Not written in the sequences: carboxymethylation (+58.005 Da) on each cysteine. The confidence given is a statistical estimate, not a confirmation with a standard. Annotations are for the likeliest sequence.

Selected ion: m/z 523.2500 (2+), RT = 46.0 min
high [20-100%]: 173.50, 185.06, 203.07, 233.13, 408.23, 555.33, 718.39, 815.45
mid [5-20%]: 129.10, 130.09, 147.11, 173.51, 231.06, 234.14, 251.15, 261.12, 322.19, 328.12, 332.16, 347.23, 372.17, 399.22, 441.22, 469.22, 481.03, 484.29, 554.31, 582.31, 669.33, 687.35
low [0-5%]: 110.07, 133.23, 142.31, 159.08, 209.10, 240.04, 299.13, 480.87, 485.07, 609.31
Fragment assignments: 147.11 = y1, 234.14 = y2, 347.23 = y3, 484.29 = y4, 555.33 = y5, 718.39 = y6, 815.45 = y7, 408.23 = y7++, 231.06 = b2, 129.10 = y1-H2O, 130.09 = y1-NH3, 399.22 = y7-H2O++, 203.07 = a2, 209.10 = internal AH, 233.13 = internal PY-CO, 251.15 = internal HL, 261.12 = internal PY, 322.19 = internal AHL, 332.16 = internal PYA, 372.17 = internal YAH, 469.22 = internal PYAH, 582.31 = internal PYAHL, 669.33 = internal PYAHLS, 110.07 = imm(H)
Proposed peptides:
* DDPYAHLSK (0.99)
Chemical formula: C46H68N12O16
Precursor mass error: -2.1 ppm
Matched intensity: 77%
Backbone bonds with an ion: 7 of 8
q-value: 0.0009
Protein's organism: Homo sapiens
Precursor neutral mass: 1044.485 Da
Specificity: one end was not made by the enzyme
Order not fixed by the main ion series: none

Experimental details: Source species: Homo sapiens. The sample: material: immortalized podocytes, streptavidin pulldown. Protein digestion was performed with trypsin. The instrument was Orbitrap Fusion.